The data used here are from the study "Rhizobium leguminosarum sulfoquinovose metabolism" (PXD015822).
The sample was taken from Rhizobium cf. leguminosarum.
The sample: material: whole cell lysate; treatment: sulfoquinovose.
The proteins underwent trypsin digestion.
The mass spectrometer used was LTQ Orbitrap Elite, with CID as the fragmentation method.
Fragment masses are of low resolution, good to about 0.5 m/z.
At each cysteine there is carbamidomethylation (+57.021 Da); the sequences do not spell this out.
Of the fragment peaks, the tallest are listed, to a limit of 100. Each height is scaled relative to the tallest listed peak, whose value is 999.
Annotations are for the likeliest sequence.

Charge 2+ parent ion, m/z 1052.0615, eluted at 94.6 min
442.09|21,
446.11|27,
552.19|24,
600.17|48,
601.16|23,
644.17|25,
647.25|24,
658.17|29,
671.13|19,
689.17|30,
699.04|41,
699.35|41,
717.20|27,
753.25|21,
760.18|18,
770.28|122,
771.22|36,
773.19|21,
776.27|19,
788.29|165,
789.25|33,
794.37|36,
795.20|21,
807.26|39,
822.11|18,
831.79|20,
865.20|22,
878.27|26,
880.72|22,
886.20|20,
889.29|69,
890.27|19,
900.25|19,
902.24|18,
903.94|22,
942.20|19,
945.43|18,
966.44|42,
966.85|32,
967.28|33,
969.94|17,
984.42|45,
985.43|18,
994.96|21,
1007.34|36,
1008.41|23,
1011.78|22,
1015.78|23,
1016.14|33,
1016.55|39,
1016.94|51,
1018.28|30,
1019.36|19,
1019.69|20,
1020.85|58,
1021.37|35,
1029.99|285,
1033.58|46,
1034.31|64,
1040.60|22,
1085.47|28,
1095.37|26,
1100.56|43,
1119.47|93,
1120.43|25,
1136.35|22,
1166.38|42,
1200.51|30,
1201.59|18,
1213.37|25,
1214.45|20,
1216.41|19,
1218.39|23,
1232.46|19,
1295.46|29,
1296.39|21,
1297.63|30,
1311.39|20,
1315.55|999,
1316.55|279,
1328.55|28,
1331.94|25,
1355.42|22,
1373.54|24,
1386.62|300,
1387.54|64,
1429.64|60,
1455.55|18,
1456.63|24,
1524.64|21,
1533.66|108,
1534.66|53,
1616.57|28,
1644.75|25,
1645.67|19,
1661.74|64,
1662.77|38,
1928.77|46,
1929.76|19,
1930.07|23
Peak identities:
m/z 600.17: y(5)
m/z 889.29: y(8)
m/z 1018.28: y(9)
m/z 1119.47: y(10)
m/z 1315.55: y(12)
m/z 1386.62: y(13)
m/z 1533.66: y(14)
m/z 1661.74: y(15)
m/z 966.85: y(18)^2
m/z 442.09: b(5)
m/z 717.20: b(7)
m/z 984.42: b(10)
m/z 1085.47: b(11)
m/z 1616.57: b(16)
m/z 1928.77: b(19)
m/z 1200.51: y(11)-18
m/z 1644.75: y(15)-17
m/z 552.19: b(6)-18
m/z 699.35: b(7)-18
m/z 966.44: b(10)-18
m/z 689.17: a(7)
m/z 770.28: b(8)-18 or y(7)-18
m/z 788.29: y(7) or b(8)
m/z 601.16: y(5)+i
m/z 890.27: y(8)+i
m/z 985.43: b(10)+i
m/z 1019.36: y(9)+i
m/z 1120.43: y(10)+i
m/z 1316.55: y(12)+i
m/z 1387.54: y(13)+i
m/z 1534.66: y(14)+i
m/z 1645.67: y(15)-17+i
m/z 1662.77: y(15)+i
m/z 1929.76: b(19)+i
ID: VATGIQFAPVTETGMLQAIR (confidence 0.99)
Modifications: none; Error: -5.2 ppm; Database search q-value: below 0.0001